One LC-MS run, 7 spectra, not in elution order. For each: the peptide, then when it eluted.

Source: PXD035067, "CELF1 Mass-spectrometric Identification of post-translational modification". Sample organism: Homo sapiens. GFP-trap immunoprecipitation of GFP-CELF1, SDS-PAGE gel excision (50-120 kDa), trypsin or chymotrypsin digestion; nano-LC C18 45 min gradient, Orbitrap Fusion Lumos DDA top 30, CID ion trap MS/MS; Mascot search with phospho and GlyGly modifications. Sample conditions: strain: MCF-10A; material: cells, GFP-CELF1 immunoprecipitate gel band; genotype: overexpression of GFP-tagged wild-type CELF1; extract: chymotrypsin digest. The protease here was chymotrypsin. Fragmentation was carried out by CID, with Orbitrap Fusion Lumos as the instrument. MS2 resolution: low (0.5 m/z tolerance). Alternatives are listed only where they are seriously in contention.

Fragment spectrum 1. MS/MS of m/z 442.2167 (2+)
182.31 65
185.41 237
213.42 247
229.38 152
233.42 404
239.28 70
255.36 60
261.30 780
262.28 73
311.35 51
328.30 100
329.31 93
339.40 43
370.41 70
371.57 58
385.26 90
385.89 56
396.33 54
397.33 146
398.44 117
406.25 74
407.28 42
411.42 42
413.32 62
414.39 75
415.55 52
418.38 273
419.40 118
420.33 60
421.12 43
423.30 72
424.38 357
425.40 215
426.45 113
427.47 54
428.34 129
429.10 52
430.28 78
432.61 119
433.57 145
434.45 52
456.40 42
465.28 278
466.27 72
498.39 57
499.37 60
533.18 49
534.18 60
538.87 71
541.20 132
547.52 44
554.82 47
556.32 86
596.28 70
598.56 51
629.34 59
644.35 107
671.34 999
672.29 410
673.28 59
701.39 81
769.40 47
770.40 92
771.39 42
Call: IVDWDVH
Reliability: fairly high
Next best: n/a
Peak identities: {"671.34": "y5", "672.29": "y5 M+1", "433.57": "precursor-18(2+)", "328.30": "b3", "770.40": "y6", "556.32": "y4", "629.34": "b5", "771.39": "y6 M+1"}
Eluted at 21.0 min

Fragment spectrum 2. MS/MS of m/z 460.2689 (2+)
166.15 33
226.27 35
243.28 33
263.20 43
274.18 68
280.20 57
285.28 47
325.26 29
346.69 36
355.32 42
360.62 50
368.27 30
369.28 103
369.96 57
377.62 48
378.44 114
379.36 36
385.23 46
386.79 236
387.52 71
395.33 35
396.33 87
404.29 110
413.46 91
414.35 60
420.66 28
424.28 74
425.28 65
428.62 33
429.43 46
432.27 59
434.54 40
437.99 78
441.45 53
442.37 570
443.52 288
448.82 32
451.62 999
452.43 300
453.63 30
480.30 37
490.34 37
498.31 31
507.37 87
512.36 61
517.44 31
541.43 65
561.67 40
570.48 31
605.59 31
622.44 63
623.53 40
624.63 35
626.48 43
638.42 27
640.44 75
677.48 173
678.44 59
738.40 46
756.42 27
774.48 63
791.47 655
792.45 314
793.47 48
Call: KNGIKVNF
Reliability: high
Next best: n/a
Peak identities: {"451.62": "precursor-18(2+)", "791.47": "y7", "792.45": "y7 M+1", "677.48": "y6", "413.46": "b4", "396.33": "b4-17 or y7(2+)", "507.37": "y4", "640.44": "b6", "541.43": "b5", "622.44": "b6-18", "774.48": "y7-17", "678.44": "y6 M+1", "280.20": "y2", "263.20": "y2-17", "490.34": "y4-17", "226.27": "b2-17", "395.33": "b4-18", "243.28": "b2", "166.15": "y1"}
Eluted at 13.3 min

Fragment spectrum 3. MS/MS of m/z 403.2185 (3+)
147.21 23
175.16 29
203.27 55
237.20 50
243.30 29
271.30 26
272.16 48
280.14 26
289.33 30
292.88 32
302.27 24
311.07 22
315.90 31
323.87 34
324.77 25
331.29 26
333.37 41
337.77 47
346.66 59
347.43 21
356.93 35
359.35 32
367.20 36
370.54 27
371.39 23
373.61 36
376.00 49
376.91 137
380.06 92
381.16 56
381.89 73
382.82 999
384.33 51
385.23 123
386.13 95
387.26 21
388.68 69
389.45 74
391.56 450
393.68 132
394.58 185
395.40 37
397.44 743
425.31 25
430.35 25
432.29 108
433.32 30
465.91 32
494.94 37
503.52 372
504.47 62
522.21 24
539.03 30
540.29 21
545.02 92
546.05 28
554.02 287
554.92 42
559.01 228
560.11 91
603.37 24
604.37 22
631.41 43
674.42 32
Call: TTRAM[Oxidation]AQTAIK
Reliability: high
Next best: n/a
Peak identities: {"397.44": "precursor-18(3+)", "503.52": "y9(2+)", "554.02": "y10(2+)", "432.29": "y4", "545.02": "y10-18(2+)", "631.41": "y6", "359.35": "b3", "433.32": "y4 M+1", "175.16": "a2", "147.21": "y1"}
Eluted at 6.3 min

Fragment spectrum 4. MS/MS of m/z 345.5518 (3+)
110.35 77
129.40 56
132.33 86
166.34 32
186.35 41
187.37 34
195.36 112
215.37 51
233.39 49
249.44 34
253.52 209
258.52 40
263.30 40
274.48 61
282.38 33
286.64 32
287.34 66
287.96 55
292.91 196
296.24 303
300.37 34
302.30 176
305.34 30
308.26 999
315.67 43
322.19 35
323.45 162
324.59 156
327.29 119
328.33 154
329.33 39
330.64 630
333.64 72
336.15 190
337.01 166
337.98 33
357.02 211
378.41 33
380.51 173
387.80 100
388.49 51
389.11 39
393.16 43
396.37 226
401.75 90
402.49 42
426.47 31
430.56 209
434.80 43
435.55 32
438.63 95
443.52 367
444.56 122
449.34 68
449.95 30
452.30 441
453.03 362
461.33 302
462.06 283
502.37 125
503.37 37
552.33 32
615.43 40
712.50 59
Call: HGKPIRITL
Reliability: high
Next best: n/a
Peak identities: {"308.26": "y5(2+)", "452.30": "b8(2+)", "443.52": "b8-18(2+)", "357.02": "y6(2+)", "302.30": "b8(3+)", "323.45": "b3", "328.33": "y3-18", "502.37": "y4", "195.36": "b2", "132.33": "y1", "215.37": "y2-18", "233.39": "y2", "503.37": "y4 M+1", "305.34": "b3-18"}
Eluted at 12.7 min

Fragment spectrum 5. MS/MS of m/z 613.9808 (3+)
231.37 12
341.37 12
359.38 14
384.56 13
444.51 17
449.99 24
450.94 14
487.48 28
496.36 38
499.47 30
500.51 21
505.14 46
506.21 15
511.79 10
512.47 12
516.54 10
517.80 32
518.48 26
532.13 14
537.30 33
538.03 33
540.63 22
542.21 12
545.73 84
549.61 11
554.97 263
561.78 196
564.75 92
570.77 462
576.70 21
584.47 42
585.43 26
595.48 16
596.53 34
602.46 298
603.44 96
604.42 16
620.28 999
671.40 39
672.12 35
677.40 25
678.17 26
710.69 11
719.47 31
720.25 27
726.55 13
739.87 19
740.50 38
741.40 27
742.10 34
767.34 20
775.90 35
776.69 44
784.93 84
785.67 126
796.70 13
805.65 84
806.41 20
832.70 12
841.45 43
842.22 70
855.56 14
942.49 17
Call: SALSKDPNEKRDHMVL
Reliability: high
Next best: n/a
Peak identities: {"620.28": "y10(2+)", "602.46": "b6", "603.44": "b6 M+1", "784.93": "y13(2+)", "805.65": "b14(2+)", "841.45": "y14(2+)", "487.48": "b5", "677.40": "y11(2+)"}
Eluted at 12.4 min

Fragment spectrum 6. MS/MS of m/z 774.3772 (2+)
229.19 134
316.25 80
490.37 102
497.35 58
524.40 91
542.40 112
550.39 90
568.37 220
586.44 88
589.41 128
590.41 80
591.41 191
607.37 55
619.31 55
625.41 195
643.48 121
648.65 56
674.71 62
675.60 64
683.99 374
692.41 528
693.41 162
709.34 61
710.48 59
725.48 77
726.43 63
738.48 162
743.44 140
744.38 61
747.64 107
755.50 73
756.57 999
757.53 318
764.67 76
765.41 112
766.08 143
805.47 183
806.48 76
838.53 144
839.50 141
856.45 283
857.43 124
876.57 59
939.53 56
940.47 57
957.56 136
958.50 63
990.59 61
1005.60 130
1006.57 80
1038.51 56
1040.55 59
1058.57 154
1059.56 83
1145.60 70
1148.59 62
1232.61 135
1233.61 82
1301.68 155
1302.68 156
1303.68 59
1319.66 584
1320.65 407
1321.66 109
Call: NTPSGTNALTTSSSPL
Reliability: high
Next best: n/a
Peak identities: {"1319.66": "b14", "692.41": "y7", "1320.65": "b14 M+1", "856.45": "b9", "591.41": "y6", "805.47": "y8", "693.41": "y7 M+1", "1302.68": "b14-17", "1301.68": "b14-18", "1058.57": "b11", "838.53": "b9-18", "743.44": "b8", "957.56": "b10", "1232.61": "b13", "229.19": "y2", "857.43": "b9 M+1", "765.41": "precursor-18(2+)", "490.37": "y5", "1059.56": "b11 M+1", "1233.61": "b13 M+1", "316.25": "y3", "725.48": "b8-18", "806.48": "y8 M+1", "1145.60": "b12", "958.50": "b10 M+1", "1148.59": "y12", "744.38": "b8 M+1", "990.59": "y10", "876.57": "y9", "1040.55": "b11-18", "1303.68": "b14-17 M+1", "940.47": "b10-17", "939.53": "b10-18"}
Eluted at 25.3 min

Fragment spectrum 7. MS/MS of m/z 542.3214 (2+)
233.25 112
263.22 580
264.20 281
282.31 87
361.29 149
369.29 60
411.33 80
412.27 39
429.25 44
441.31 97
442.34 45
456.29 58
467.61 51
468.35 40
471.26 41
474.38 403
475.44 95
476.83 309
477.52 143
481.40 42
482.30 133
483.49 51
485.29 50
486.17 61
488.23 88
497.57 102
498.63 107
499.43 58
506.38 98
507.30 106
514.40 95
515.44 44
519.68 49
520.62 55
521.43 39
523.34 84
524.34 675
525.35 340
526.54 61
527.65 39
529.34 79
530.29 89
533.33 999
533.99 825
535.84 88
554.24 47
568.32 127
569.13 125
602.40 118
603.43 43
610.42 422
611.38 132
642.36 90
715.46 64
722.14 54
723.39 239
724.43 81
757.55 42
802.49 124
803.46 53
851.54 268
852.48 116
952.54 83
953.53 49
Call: PIASLGALQTL
Reliability: high
Next best: n/a
Peak identities: {"533.33": "precursor-18(2+)", "610.42": "b7", "474.38": "y4", "851.54": "b9", "723.39": "b8", "361.29": "y3", "482.30": "b5", "611.38": "b7 M+1", "802.49": "y8", "602.40": "y6", "852.48": "b9 M+1", "233.25": "y2", "475.44": "y4 M+1", "282.31": "b3", "952.54": "b10", "724.43": "b8 M+1", "715.46": "y7", "369.29": "b4", "456.29": "y4-18", "803.46": "y8 M+1", "483.49": "b5 M+1", "953.53": "b10 M+1", "603.43": "y6 M+1"}
Eluted at 40.3 min